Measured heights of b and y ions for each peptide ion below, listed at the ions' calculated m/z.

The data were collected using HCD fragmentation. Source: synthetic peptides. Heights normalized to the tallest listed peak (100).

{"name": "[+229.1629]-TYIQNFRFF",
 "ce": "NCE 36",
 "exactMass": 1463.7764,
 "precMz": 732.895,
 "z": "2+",
 "x": [166.086, 313.155, 331.218, 469.256, 494.281, 576.822, 607.365, 616.324, 650.356, 730.367, 735.424, 849.467, 858.426, 971.510, 996.535, 1134.573],
 "I": [12, 24, 59, 18, 100, 59, 94, 18, 6, 18, 88, 76, 29, 29, 29, 41],
 "ion": ["y1", "y2", "b1", "y3", "b2", "b7²⁺", "b3", "y4", "b8²⁺", "y5", "b4", "b5", "y6", "y7", "b6", "y8"]}

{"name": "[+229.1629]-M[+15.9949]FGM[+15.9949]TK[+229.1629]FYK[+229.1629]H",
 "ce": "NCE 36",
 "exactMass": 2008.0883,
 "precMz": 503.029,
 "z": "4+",
 "x": [156.077, 257.171, 338.703, 377.206, 394.246, 412.237, 427.929, 495.948, 513.335, 524.274, 544.971, 581.295, 590.866, 593.822, 618.680, 641.390, 667.356, 676.398, 816.952, 823.466],
 "I": [100, 12, 10, 15, 13, 10, 5, 2, 69, 7, 5, 19, 12, 10, 5, 16, 4, 22, 4, 15],
 "ion": ["y1", "y2²⁺", "y3²⁺", "b1", "y5³⁺", "y4²⁺", "y6³⁺", "y8³⁺", "y2", "b2", "y9³⁺", "b3", "y5²⁺", "b6²⁺", "b9³⁺", "y6²⁺", "b7²⁺", "y3", "y9²⁺", "y4"]}

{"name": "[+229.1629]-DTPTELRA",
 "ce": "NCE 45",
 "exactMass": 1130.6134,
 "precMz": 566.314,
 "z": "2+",
 "x": [246.156, 345.197, 359.240, 446.245, 488.283, 521.790, 644.345, 686.383, 773.388, 787.431, 886.472],
 "I": [9, 100, 63, 71, 4, 5, 29, 20, 57, 47, 6],
 "ion": ["y2", "b1", "y3", "b2", "y4", "b7²⁺", "b4", "y6", "b5", "y7", "b6"]}

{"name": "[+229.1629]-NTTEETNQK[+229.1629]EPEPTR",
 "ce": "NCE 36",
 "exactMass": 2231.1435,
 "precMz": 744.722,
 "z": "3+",
 "x": [175.119, 344.213, 373.219, 445.261, 543.311, 546.308, 599.315, 607.341, 664.362, 675.351, 714.886, 728.357, 752.904, 779.407, 804.394, 817.425, 865.952, 894.452, 905.441, 930.473, 944.976, 1019.484, 1029.523, 1147.543],
 "I": [42, 20, 79, 12, 4, 12, 100, 7, 12, 25, 21, 12, 28, 18, 28, 92, 5, 14, 12, 74, 18, 8, 36, 5],
 "ion": ["y1", "b1", "y3", "b2", "y7²⁺", "b3", "y5", "y8²⁺", "y9²⁺", "b4", "y10²⁺", "y6", "b9²⁺", "y11²⁺", "b5", "b10²⁺", "b11²⁺", "y13²⁺", "b6", "b12²⁺", "y14²⁺", "b7", "b14²⁺", "b8"]}

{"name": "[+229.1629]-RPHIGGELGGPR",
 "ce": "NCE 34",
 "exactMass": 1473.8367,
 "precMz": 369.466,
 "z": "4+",
 "x": [136.589, 165.100, 175.119, 193.611, 264.168, 272.172, 283.175, 310.695, 326.189, 329.193, 367.237, 386.215, 395.748, 424.259, 488.780, 499.299, 620.383],
 "I": [7, 3, 16, 1, 2, 16, 2, 19, 2, 16, 7, 100, 14, 56, 96, 5, 2],
 "ion": ["y2²⁺", "y3²⁺", "y1", "y4²⁺", "b5³⁺", "y2", "b6³⁺", "b3²⁺", "b7³⁺", "y3", "b4²⁺", "y4", "b5²⁺", "b6²⁺", "b7²⁺", "y5", "b3"]}

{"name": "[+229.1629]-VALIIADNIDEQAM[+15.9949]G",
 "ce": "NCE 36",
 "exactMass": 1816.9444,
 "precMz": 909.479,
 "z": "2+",
 "x": [223.075, 294.112, 329.239, 400.276, 513.360, 626.444, 739.528, 810.565, 925.592, 1039.635, 1152.719, 1267.746, 1396.788],
 "I": [31, 15, 15, 24, 64, 100, 59, 22, 34, 26, 5, 8, 4],
 "ion": ["y2", "y3", "b1", "b2", "b3", "b4", "b5", "b6", "b7", "b8", "b9", "b10", "b11"]}

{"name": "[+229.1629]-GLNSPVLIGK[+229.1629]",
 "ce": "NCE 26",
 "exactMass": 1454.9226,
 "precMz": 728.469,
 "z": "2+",
 "x": [287.192, 376.276, 400.276, 433.297, 514.319, 546.381, 601.351, 659.465, 758.534, 797.472, 855.586, 910.556, 942.619, 1023.640, 1056.661, 1080.661, 1169.745],
 "I": [12, 30, 38, 100, 41, 39, 73, 31, 8, 32, 86, 50, 30, 76, 32, 14, 7],
 "ion": ["b1", "y1", "b2", "y2", "b3", "y3", "b4", "y4", "y5", "b6", "y6", "b7", "y7", "b8", "y8", "b9", "y9"]}

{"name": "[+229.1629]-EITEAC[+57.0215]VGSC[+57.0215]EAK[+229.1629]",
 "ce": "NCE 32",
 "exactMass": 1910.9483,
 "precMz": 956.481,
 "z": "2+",
 "x": [359.213, 376.276, 447.313, 472.297, 570.273, 573.345, 576.355, 702.387, 736.386, 773.424, 823.418, 880.440, 933.455, 979.508, 1032.523, 1089.545, 1139.539, 1176.577, 1210.576, 1336.607, 1339.618, 1440.666, 1465.650, 1536.687, 1553.750],
 "I": [95, 57, 55, 63, 1, 37, 18, 79, 24, 51, 26, 100, 62, 36, 40, 17, 49, 12, 54, 6, 26, 50, 20, 14, 27],
 "ion": ["b1", "y1", "y2", "b2", "y8²⁺", "b3", "y3", "b4", "y4", "b5", "y5", "y6", "b6", "y7", "b7", "b8", "y8", "b9", "y9", "b10", "y10", "y11", "b11", "b12", "y12"]}

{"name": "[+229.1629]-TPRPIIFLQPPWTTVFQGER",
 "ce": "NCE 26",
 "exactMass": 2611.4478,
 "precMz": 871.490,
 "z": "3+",
 "x": [584.372, 648.406, 659.333, 696.932, 1220.606, 1295.804, 1317.659],
 "I": [15, 92, 100, 15, 15, 38, 31],
 "ion": ["b3", "b9²⁺", "y11²⁺", "b10²⁺", "y10", "b9", "y11"]}

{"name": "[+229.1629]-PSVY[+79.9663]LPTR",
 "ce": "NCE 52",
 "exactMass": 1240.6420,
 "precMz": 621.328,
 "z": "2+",
 "x": [175.119, 276.167, 327.223, 373.219, 414.255, 513.323, 756.353, 869.437],
 "I": [100, 5, 2, 29, 50, 49, 15, 3],
 "ion": ["y1", "y2", "b1", "y3", "b2", "b3", "b4", "b5"]}

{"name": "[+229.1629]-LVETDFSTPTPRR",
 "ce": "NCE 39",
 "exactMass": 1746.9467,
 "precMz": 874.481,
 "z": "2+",
 "x": [175.119, 343.254, 428.273, 442.323, 481.264, 529.320, 571.365, 626.373, 672.413, 727.421, 787.440, 814.453, 934.508, 961.521, 1021.540, 1122.588, 1306.639, 1573.842],
 "I": [100, 91, 8, 39, 3, 20, 35, 8, 11, 3, 93, 3, 13, 19, 16, 8, 3, 6],
 "ion": ["y1", "b1", "y3", "b2", "y8²⁺", "y4", "b3", "y5", "b4", "y6", "b5", "y7", "b6", "y8", "b7", "b8", "y11", "b12"]}

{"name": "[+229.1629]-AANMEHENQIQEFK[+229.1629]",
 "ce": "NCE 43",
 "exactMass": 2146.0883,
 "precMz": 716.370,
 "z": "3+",
 "x": [301.207, 372.244, 376.276, 442.218, 486.287, 506.740, 523.344, 563.761, 617.328, 627.790, 652.387, 746.370, 748.362, 780.445, 883.429, 893.529],
 "I": [21, 21, 42, 38, 81, 18, 33, 10, 46, 8, 14, 100, 20, 14, 7, 5],
 "ion": ["b1", "b2", "y1", "b6²⁺", "b3", "b7²⁺", "y2", "b8²⁺", "b4", "b9²⁺", "y3", "b5", "b11²⁺", "y4", "b6", "y5"]}

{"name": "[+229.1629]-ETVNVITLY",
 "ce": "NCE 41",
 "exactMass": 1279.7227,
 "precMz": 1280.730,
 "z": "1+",
 "x": [359.213, 460.260, 559.329, 673.372, 772.440, 885.524],
 "I": [39, 52, 38, 100, 20, 4],
 "ion": ["b1", "b2", "b3", "b4", "b5", "b6"]}

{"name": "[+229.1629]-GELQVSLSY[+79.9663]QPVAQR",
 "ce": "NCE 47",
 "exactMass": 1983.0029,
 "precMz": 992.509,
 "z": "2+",
 "x": [175.119, 287.192, 303.178, 374.215, 416.234, 473.283, 529.318, 570.336, 657.377, 698.394, 756.445, 843.477, 956.561, 1043.593],
 "I": [50, 31, 12, 23, 100, 2, 44, 21, 66, 4, 17, 18, 3, 4],
 "ion": ["y1", "b1", "y2", "y3", "b2", "y4", "b3", "y5", "b4", "y6", "b5", "b6", "b7", "b8"]}